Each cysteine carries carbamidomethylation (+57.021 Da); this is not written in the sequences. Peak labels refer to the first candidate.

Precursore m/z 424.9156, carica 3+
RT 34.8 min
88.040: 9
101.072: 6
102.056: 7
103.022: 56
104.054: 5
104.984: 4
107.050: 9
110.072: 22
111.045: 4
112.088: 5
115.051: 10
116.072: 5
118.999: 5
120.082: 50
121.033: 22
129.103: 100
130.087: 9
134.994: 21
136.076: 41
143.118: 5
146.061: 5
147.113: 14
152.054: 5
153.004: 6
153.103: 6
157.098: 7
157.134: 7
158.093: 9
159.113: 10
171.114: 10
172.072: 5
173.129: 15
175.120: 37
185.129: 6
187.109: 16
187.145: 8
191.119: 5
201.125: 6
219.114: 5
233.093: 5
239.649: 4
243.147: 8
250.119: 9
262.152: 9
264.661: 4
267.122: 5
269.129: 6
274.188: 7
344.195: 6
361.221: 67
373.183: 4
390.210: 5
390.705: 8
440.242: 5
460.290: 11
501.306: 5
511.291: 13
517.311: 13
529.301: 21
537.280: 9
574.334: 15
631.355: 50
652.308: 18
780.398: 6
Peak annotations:
mz,ion
102.056,immonium E
112.088,immonium R-NH3
158.093,y1-NH3
172.072,int GGG
175.120,y1
274.188,y2
344.195,y3-NH3
361.221,y3
460.290,y4
501.306,a5
511.291,b5-H2O
517.311,y5
529.301,b5
574.334,y6
631.355,y7
Peptide matches:
#1 KLAESIGGGVSVR - 99%
Molecular formula: C54H97N17O18
Backbone bonds with an ion: 8 of 12
Protein match: Flagellar motor rotation protein MotB (MotB, Q1PZJ0)
Position in protein: 72-84
Species: Kuenenia stuttgartiensis
Observed mass: 1271.725 Da
Order not shown by the fragments: K1-S5

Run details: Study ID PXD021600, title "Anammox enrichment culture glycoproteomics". Species in the dataset: Candidatus Kuenenia stuttgartensis and Candidatus Brocadia sapporoensis. Sample details: material: enrichment culture biomass. The proteins had been digested by trypsin. Acquired on Q Exactive with HCD.